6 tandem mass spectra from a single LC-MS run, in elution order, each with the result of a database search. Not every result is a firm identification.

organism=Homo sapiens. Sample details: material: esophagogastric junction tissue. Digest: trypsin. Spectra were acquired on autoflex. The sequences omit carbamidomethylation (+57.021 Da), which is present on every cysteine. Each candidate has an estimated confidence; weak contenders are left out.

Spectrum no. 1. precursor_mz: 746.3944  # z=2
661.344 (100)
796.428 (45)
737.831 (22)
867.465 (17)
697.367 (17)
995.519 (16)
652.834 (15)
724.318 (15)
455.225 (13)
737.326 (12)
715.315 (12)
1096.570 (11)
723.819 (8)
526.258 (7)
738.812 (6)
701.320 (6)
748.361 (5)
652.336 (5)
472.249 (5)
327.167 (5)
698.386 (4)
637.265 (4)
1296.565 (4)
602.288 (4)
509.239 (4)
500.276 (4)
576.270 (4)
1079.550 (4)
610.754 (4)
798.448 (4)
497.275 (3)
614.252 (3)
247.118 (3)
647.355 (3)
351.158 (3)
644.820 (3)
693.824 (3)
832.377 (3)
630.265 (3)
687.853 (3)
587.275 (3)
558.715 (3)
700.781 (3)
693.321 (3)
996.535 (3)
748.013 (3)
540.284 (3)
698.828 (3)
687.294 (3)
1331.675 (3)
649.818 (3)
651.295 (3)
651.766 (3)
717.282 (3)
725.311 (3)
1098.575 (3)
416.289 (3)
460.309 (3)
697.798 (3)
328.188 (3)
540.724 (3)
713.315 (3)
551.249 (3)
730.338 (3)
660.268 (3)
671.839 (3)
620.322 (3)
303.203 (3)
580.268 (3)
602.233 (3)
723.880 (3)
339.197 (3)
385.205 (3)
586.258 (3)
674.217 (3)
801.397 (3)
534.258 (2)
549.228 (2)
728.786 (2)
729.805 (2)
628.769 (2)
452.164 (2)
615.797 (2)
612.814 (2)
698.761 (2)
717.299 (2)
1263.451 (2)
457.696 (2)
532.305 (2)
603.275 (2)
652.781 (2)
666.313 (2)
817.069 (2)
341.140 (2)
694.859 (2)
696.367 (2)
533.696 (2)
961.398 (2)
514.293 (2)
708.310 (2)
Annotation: -
Candidates, best first: no peptide assigned

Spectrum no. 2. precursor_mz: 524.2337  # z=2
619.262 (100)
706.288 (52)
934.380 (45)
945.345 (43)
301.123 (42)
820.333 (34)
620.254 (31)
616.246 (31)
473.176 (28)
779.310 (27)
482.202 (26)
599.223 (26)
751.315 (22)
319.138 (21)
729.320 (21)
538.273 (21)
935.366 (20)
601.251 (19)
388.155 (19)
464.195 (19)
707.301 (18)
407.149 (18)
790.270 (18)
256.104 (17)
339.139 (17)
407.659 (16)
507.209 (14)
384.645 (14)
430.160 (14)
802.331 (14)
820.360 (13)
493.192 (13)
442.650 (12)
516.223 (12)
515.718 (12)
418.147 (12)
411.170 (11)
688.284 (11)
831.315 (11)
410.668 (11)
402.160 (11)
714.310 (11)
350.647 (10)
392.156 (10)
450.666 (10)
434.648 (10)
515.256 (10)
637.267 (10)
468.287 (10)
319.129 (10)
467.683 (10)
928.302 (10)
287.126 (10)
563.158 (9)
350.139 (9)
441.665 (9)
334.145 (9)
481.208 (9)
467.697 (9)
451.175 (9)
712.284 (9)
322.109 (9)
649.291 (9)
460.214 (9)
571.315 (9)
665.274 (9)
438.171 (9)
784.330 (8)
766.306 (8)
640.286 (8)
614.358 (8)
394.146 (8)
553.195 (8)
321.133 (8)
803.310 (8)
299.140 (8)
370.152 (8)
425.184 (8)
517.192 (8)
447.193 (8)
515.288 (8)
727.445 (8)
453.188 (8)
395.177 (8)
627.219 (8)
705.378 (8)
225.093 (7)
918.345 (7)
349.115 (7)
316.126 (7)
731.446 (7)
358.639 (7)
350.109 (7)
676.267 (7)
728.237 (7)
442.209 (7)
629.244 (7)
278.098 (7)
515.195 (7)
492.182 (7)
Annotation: -
Candidates, best first: unassigned

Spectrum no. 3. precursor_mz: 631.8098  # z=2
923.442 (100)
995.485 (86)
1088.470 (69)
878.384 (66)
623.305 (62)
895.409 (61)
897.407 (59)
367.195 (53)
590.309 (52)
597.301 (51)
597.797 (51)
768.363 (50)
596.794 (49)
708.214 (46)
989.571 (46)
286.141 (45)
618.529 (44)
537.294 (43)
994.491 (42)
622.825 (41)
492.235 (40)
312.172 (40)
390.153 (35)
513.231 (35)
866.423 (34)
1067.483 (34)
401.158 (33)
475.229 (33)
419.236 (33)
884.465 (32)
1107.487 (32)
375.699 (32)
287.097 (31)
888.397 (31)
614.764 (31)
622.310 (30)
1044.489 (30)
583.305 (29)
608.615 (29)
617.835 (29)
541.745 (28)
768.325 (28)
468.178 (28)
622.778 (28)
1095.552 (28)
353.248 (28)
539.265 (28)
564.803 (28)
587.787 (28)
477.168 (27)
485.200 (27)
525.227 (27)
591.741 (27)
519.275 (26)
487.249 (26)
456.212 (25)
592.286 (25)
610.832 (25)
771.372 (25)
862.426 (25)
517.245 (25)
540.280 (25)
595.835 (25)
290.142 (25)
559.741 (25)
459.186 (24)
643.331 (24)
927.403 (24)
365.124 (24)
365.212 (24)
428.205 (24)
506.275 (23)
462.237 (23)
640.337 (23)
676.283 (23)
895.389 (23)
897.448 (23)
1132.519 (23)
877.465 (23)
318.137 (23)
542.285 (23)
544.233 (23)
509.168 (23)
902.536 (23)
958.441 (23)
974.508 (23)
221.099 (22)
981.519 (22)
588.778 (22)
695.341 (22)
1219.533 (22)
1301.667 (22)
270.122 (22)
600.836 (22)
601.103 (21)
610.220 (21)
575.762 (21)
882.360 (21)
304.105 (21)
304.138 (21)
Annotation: -
Candidates, best first: unassigned

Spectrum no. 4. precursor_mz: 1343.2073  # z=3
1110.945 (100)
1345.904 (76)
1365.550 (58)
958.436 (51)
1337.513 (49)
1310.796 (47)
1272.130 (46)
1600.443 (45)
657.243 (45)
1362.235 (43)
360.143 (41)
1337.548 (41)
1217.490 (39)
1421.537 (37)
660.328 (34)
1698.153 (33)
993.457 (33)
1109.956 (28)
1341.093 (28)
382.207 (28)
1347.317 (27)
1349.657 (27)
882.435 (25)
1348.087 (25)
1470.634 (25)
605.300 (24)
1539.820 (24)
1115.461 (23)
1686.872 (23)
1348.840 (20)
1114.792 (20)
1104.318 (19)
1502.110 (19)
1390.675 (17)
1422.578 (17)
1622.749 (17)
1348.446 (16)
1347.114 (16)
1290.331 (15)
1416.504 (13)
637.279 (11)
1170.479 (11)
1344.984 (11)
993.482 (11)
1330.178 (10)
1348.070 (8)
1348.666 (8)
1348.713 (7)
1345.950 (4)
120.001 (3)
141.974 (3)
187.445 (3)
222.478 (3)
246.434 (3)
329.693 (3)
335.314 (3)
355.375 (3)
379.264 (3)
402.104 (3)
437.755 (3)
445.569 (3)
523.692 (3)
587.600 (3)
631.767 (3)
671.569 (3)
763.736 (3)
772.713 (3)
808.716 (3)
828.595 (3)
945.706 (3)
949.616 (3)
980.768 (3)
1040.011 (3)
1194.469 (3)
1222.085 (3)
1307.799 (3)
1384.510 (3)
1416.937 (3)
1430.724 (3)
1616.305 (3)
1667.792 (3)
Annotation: -
Candidates, best first: unidentified

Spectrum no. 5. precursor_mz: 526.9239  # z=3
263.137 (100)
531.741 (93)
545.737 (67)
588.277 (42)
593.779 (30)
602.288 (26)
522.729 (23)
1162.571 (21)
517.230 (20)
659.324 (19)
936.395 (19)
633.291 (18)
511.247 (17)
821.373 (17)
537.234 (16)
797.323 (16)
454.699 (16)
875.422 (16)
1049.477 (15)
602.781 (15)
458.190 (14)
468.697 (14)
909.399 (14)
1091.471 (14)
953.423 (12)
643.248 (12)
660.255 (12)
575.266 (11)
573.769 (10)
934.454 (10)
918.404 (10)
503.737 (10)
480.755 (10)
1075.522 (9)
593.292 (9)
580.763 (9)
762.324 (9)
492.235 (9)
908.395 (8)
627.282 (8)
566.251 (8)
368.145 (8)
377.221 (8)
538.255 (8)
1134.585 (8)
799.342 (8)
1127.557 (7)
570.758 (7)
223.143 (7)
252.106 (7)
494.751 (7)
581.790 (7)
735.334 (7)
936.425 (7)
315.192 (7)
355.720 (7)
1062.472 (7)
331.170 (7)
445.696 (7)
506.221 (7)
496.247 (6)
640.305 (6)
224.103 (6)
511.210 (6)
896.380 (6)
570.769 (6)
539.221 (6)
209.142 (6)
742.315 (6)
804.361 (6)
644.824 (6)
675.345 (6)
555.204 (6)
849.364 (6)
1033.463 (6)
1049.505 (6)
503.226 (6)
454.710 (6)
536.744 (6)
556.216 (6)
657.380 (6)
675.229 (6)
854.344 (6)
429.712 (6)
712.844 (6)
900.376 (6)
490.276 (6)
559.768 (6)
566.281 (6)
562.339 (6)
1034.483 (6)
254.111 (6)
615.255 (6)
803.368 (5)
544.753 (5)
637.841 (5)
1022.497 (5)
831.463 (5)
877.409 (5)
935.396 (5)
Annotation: -
Candidates, best first: no peptide assigned

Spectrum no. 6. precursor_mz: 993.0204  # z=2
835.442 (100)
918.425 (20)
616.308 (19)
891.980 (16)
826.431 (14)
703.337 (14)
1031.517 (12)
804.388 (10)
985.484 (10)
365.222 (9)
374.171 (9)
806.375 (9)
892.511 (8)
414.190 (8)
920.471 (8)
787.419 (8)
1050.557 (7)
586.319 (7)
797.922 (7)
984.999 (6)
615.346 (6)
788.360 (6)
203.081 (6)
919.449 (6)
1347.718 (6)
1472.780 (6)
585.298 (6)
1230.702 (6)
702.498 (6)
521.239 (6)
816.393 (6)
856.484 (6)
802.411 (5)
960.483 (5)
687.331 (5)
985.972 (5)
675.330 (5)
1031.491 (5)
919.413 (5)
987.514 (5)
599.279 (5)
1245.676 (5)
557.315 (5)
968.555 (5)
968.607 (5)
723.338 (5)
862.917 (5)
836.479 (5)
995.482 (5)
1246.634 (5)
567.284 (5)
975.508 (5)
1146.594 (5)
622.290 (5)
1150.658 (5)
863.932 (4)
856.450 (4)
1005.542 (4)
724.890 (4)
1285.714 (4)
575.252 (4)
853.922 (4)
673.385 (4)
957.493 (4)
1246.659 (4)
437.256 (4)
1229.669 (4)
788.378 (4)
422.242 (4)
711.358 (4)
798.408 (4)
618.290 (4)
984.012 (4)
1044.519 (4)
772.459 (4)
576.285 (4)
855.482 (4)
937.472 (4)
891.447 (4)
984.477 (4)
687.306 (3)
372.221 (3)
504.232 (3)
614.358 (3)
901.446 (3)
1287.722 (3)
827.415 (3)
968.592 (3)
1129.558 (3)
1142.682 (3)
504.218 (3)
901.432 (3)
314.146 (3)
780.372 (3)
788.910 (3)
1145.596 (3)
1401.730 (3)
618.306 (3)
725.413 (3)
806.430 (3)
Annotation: -
Candidates, best first: unidentified